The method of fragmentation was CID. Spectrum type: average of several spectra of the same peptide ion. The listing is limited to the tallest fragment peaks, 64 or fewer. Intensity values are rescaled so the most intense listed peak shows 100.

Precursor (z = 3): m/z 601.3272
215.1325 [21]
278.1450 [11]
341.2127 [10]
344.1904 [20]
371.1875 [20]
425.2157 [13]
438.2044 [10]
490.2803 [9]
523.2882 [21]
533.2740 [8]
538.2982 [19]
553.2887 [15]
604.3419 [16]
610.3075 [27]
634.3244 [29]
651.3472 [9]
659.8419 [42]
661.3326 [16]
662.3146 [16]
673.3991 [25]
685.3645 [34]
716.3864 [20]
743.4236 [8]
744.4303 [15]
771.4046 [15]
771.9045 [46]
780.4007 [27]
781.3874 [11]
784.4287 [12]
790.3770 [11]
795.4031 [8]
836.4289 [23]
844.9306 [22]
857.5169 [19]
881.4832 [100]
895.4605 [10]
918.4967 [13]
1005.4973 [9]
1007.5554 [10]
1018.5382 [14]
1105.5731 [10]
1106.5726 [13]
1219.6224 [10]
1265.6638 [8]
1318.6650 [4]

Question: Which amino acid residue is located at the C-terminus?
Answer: K, that is, lysine.

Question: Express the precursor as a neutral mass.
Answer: Taking the proton mass 1.00728 off the m/z and then multiplying by 3 gives 1800.960 Da.

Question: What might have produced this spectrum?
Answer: LEQLVNSHPVFLFMK
ID confidence: 0.99

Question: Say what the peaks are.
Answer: 278.15 -> y2; 425.22 -> y3; 538.30 -> y4; 685.36 -> y5; 881.48 -> y7; 1105.57 -> y9; 553.29 -> y9^2; 1219.62 -> y10; 610.31 -> y10^2; 1318.67 -> y11; 659.84 -> y11^2; 716.39 -> y12^2; 780.40 -> y13^2; 844.93 -> y14^2; 371.19 -> b3; 771.40 -> y13-18^2; 771.90 -> y13-17^2; 836.43 -> y14-17^2; 215.13 -> a2; 341.21 -> QLV internal; 344.19 -> PVF internal; 438.20 -> VNSH internal; 604.34 -> PVFLF internal; 1106.57 -> y9 M+1

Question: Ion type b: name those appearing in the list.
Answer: b3.

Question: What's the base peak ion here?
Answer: That peak, m/z 881.4832, is y7: the last 7 residues (PVFLFMK), charge 1+.

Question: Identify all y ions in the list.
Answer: y2, y3, y4, y5, y7, y9, y10, y11, y12, y13 and y14.